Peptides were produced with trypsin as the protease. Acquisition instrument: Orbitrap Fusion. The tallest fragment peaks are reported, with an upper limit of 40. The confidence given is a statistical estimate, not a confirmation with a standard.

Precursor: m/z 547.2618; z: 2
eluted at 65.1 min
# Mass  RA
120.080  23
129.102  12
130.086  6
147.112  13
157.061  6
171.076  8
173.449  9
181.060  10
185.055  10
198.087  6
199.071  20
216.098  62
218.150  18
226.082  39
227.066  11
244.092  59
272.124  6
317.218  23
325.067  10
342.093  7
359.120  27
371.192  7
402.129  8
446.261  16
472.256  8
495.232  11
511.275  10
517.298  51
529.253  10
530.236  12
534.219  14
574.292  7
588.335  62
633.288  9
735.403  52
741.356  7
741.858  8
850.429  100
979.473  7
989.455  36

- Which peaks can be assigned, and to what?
  y_1 +K = 147.112 | y_2 +A = 218.150 | y_3 +V = 317.218 | y_4 +E = 446.261 | y_5 +A = 517.298 | y_6 +A = 588.335 | y_7 +F = 735.403 | y_8 +D = 850.429 | y_9 +E = 979.473 | b_2 +NE = 244.092 | b_3 +D = 359.120 | y_1-H2O = 129.102 | y_1-NH3 = 130.086 | b_2-H2O = 226.082 | b_2-NH3 = 227.066 | b_3-NH3 = 342.093 | a_2 = 216.098 | int(AAE) = 272.124 | int(AAEV) = 371.192 | immonium F = 120.080

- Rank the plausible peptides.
  NEDFAAEVAK
Conf.: almost certain, 99%

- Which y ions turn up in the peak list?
  y1, y2, y3, y4, y5, y6, y7, y8 and y9.

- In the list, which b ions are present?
  b2 and b3.

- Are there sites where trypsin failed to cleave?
  Zero.

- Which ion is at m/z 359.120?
  m/z 359.120 is due to b_3, that is, the first 3 residues (NED), charge 1+.